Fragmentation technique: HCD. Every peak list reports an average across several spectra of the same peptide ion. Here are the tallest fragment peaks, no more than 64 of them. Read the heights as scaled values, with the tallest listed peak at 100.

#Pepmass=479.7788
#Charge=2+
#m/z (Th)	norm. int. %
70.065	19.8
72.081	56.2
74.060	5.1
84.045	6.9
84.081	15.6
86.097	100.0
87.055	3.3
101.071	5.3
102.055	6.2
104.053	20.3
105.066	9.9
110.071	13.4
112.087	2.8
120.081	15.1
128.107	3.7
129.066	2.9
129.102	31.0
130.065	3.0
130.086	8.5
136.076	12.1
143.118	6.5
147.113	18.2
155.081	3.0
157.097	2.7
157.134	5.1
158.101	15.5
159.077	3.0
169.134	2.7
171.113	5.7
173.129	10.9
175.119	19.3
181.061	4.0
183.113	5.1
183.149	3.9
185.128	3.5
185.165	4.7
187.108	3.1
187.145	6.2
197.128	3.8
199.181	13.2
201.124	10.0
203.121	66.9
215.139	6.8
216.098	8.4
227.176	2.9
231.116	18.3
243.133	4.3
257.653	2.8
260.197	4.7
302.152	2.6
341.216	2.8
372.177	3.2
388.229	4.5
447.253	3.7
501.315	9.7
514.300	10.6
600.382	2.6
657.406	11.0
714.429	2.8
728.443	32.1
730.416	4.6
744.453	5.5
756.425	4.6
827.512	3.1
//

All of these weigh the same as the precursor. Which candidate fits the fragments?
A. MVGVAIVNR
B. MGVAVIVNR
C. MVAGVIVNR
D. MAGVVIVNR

C: MVAGVIVNR. Per candidate, the matched b and y ions number 6 for A, 5 for B, 9 for C and 5 for D.

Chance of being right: 0.99
Fragment ions: 86.097 [immonium L/I], 203.121 [a2], 72.081 [immonium V], 728.443 [y7], 129.102 [int. GV-CO], 104.053 [immonium M], 175.119 [y1], 231.116 [b2], 657.406 [y6], 501.315 [y4], 143.118 [int. VA-CO], 171.113 [int. VA], 101.071 [int. AG-CO], 388.229 [y3], 87.055 [immonium N], 827.512 [y8], 129.066 [int. AG], 341.216 [int. AGVI], 112.087 [immonium R-NH3], 157.097 [int. GV], 600.382 [y5], 302.152 [b3]